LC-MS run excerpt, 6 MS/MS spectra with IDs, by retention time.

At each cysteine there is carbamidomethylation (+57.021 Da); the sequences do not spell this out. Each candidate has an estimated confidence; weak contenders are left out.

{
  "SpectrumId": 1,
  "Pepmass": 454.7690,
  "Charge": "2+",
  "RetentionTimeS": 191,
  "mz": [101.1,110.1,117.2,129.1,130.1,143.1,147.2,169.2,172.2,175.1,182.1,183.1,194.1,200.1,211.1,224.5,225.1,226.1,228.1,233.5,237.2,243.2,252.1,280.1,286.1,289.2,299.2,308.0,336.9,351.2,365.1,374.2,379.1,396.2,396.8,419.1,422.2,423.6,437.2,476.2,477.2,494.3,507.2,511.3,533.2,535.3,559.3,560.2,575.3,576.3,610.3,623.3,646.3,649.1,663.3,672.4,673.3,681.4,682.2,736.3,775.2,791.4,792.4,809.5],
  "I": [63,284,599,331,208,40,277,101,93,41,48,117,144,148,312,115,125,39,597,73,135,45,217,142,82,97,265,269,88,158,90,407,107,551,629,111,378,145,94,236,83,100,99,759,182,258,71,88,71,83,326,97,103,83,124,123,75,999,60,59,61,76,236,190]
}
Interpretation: VQAVHNLK (confident)
Modifications: none; Matched intensity: 46%; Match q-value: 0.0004; Residues whose order the peaks leave open: N6-L7
Labelled peaks:
mz,ion
681.4,y(6)
511.3,y(4)
228.1,b(2)
374.2,y(3)
129.1,y(1)-H2O
610.3,y(5)
211.1,b(2)-NH3
110.1,imm(H)
147.2,y(1)
299.2,b(3)
535.3,b(5)
792.4,y(7)-NH3
809.5,y(7)
200.1,a(2)
494.3,y(4)-NH3
791.4,y(7)-H2O
682.2,y(6) 13C
243.2,y(2)-NH3

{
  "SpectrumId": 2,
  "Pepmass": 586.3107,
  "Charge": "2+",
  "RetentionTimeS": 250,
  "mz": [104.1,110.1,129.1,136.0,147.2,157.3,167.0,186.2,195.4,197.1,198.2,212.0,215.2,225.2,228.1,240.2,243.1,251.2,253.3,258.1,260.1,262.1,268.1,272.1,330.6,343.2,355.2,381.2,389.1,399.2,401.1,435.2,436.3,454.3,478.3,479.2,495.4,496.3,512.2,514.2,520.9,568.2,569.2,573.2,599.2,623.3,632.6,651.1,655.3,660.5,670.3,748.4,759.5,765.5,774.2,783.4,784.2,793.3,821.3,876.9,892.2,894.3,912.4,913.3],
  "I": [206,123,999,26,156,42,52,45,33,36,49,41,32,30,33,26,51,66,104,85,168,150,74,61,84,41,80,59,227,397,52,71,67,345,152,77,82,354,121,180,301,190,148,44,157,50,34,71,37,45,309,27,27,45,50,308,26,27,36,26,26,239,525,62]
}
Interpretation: MKELASLHDK (confident)
Modifications: none; Matched intensity: 54%; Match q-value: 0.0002; Residues whose order the peaks leave open: none
Labelled peaks:
mz,ion
129.1,y(1)-H2O
912.4,y(8)
399.2,y(3)
670.3,y(6)
783.4,y(7)
520.9,y(9)++
389.1,b(3)
260.1,b(2)
599.2,y(5)
147.2,y(1)
262.1,y(2)
110.1,imm(H)
512.2,y(4)
330.6,b(6)++
913.3,y(8) 13C
381.2,y(3)-H2O
243.1,b(2)-NH3
573.2,b(5)

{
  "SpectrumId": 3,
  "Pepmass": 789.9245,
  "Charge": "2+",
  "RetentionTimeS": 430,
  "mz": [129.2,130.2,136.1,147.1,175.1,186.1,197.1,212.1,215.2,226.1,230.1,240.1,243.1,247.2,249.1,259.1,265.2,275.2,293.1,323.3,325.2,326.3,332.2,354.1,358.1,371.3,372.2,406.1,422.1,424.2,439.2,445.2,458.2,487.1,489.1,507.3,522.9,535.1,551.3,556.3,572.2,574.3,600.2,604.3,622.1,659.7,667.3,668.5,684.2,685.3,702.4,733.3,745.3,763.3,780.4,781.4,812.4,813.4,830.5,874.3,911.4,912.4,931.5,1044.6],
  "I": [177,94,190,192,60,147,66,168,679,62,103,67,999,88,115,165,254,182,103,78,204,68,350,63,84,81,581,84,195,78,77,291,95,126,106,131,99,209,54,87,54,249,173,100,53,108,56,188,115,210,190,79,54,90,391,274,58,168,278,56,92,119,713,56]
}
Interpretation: LEEYLTQQEIGKK (confident)
Modifications: none; Matched intensity: 59%; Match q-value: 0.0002; Residues whose order the peaks leave open: none
Labelled peaks:
mz,ion
243.1,b(2)
931.5,y(8)
215.2,a(2)
372.2,b(3)
780.4,p-H2O++
332.2,y(3)
445.2,y(4)
830.5,y(7)
574.3,y(5)
685.3,y(6)-NH3
535.1,b(4)
147.1,y(1)
136.1,imm(Y)
702.4,y(6)
275.2,y(2)
507.3,a(4)
604.3,y(10)++
522.9,y(9)++
556.3,y(5)-H2O
733.3,y(12)++
354.1,b(3)-H2O
226.1,b(2)-NH3
812.4,y(7)-H2O
1044.6,y(9)

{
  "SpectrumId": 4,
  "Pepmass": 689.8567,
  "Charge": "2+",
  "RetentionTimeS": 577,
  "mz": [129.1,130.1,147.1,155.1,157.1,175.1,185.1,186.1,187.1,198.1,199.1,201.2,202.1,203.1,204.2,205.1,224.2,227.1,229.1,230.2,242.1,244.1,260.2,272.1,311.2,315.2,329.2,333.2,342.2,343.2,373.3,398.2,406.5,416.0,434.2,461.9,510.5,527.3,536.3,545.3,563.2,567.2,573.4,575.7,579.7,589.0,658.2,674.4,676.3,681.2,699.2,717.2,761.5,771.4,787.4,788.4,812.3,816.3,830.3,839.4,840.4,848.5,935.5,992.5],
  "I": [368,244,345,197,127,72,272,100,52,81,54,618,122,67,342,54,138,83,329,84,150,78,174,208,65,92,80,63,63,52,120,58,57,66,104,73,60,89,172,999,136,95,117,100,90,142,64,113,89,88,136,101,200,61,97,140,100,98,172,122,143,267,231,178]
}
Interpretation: DSSPGSSSTSLLIK (confident)
Modifications: none; Matched intensity: 42%; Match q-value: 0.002; Residues whose order the peaks leave open: D1-S2, S10-L11
Labelled peaks:
mz,ion
545.3,y(11)++
129.1,y(1)-H2O
147.1,y(1)
185.1,b(2)-H2O
848.5,y(8)
935.5,y(9)
272.1,b(3)-H2O
761.5,y(7)
992.5,y(10)
260.2,y(2)
242.1,y(2)-H2O
589.0,y(12)++
373.3,y(3)
573.4,y(5)
674.4,y(6)
175.1,a(2)
203.1,b(2)

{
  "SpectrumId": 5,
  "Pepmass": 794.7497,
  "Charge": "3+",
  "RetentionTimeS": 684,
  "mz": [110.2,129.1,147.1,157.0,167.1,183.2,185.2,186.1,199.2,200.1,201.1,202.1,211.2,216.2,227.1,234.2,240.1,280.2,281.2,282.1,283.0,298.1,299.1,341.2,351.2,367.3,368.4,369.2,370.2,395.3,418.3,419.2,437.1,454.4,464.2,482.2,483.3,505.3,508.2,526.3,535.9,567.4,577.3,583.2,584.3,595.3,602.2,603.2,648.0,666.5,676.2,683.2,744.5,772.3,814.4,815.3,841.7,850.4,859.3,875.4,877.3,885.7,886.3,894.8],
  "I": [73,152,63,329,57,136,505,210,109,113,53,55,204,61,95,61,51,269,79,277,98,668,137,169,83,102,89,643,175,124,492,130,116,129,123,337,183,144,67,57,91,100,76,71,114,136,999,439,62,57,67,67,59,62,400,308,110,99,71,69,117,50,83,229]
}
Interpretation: SPLALLAQTCSQIGKPDPSPSSK (confident)
Modifications: only the fixed ones; Matched intensity: 64%; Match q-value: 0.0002; Residues whose order the peaks leave open: S1-P2, Q8-T9, C10-K15, P16-D17, P20-S21
Labelled peaks:
mz,ion
602.2,y(6)
298.1,b(3)
369.2,b(4)
185.2,b(2)
418.3,y(4)
603.2,y(6) 13C
814.4,y(8)
482.2,b(5)
157.0,a(2)
280.2,b(3)-H2O
894.8,y(17)++
370.2,b(4) 13C
341.2,a(4)
129.1,y(1)-H2O
505.3,y(5)
595.3,b(6)
419.2,y(4) 13C
464.2,b(5)-H2O
584.3,y(6)-H2O
351.2,b(4)-H2O
577.3,b(6)-H2O
147.1,y(1)
216.2,y(2)-H2O
234.2,y(2)
744.5,y(14)++
167.1,b(2)-H2O
666.5,b(7)

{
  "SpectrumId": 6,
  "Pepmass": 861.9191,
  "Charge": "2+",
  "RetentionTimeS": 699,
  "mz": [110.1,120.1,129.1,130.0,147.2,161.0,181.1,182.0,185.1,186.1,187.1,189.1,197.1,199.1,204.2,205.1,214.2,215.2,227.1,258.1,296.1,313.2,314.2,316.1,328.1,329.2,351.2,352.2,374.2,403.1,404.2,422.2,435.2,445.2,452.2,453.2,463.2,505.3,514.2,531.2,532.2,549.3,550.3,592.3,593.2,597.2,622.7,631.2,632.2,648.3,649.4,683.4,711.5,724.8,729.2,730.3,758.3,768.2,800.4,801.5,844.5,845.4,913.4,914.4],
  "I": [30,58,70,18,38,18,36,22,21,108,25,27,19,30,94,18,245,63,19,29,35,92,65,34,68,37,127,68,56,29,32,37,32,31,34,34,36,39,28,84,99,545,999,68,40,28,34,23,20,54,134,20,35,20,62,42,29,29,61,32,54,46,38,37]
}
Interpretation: TSSGFGCILAHSMGLGK (probable)
Modifications: only the fixed ones; Matched intensity: 18%; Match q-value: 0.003; Residues whose order the peaks leave open: T1-S2, S3-I8, A10-H11, G14-L15
Labelled peaks:
mz,ion
186.1,y(2)-H2O
204.2,y(2)
129.1,y(1)-H2O
592.3,y(6)
800.4,y(8)
120.1,imm(F)
374.2,y(4)
505.3,y(5)
913.4,y(9)
147.2,y(1)
452.2,a(5)
801.5,y(8) 13C
110.1,imm(H)
258.1,b(3)-H2O
189.1,b(2)
161.0,a(2)

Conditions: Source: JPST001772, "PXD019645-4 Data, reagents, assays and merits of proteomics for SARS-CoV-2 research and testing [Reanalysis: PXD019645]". Cleavage enzyme: trypsin. Tandem mass spectra were obtained on Orbitrap Fusion Lumos. Fragment masses are of low resolution, good to about 0.5 m/z.